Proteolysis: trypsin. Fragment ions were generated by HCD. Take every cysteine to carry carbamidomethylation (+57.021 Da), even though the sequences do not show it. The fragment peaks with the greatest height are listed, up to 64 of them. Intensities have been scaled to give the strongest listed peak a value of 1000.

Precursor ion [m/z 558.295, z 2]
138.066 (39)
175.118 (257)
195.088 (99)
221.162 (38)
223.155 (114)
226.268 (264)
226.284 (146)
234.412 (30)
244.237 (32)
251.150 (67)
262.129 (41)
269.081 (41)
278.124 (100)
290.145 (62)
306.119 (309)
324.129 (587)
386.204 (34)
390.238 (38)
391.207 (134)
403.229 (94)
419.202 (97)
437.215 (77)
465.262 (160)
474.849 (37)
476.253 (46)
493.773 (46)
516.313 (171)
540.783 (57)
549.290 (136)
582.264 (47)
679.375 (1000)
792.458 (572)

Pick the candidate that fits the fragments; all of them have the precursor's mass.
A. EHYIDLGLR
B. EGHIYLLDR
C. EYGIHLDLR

Candidate B, EGHIYLLDR.

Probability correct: 0.99
Ion assignments: 679.375 y5; 324.129 b3; 792.458 y6; 306.119 b3-H2O; 175.118 y1; 516.313 y4; 465.262 y7^2; 549.290 parent-H2O^2; 223.155 internal HI-CO; 195.088 internal GH; 419.202 b4-H2O; 403.229 y3; 437.215 b4; 251.150 internal HI; 290.145 y2; 582.264 b5-H2O; 493.773 y8^2; 390.238 internal IYL; 386.204 y3-NH3